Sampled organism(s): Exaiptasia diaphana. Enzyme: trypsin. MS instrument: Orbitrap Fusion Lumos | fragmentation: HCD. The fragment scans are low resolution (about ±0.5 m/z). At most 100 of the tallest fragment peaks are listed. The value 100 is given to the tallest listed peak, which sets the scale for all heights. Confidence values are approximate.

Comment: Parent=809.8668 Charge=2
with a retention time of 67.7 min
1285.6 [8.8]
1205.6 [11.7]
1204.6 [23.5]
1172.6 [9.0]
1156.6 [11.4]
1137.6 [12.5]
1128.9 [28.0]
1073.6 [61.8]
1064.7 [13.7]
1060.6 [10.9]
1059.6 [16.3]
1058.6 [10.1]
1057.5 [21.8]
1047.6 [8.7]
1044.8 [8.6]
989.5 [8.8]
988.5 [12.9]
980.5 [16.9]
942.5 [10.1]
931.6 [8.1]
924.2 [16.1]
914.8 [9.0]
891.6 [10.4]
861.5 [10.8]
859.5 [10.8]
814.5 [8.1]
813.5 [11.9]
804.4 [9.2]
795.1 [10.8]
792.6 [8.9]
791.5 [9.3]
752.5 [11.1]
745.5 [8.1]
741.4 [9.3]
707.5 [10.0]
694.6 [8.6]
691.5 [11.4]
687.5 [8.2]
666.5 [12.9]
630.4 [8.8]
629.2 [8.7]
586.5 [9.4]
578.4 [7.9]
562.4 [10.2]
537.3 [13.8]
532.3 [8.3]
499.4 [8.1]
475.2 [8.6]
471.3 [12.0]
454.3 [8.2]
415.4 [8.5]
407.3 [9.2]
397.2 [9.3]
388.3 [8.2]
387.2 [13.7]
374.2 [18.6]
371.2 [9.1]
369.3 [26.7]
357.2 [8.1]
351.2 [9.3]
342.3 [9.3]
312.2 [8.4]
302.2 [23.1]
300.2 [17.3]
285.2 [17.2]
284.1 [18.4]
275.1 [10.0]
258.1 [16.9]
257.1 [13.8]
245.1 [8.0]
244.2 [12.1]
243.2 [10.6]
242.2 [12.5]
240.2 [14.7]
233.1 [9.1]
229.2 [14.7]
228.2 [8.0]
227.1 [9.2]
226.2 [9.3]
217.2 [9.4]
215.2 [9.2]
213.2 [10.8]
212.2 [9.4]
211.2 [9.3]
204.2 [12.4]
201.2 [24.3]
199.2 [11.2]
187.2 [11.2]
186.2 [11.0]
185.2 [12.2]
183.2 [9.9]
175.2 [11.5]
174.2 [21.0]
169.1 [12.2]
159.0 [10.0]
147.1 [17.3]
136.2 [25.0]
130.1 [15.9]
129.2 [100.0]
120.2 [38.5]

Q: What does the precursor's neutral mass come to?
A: Computed: 1617.719 Da. Method: (m/z − 1.00728) × 2.

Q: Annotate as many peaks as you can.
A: y1 147.1, y2 204.2, y4 374.2, y5 537.3, y6 666.5, y7 813.5, y7²⁺ 407.3, y8 942.5, y9 1057.5, y10 1204.6, y13²⁺ 745.5, b3 302.2, b5 562.4, y1-H2O 129.2, y3-NH3 300.2, b2-H2O 169.1, b3-H2O 284.1, b4-H2O 397.2, a2 159.0, a4 387.2, b2 or y2-NH3 187.2, imm F 120.2, imm Y 136.2, y7+i 814.5, y9+i 1058.6, y10+i 1205.6

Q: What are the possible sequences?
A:
#1 EGDIFDEFEYGIGK, high, 99%

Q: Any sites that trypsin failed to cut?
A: Count: 0.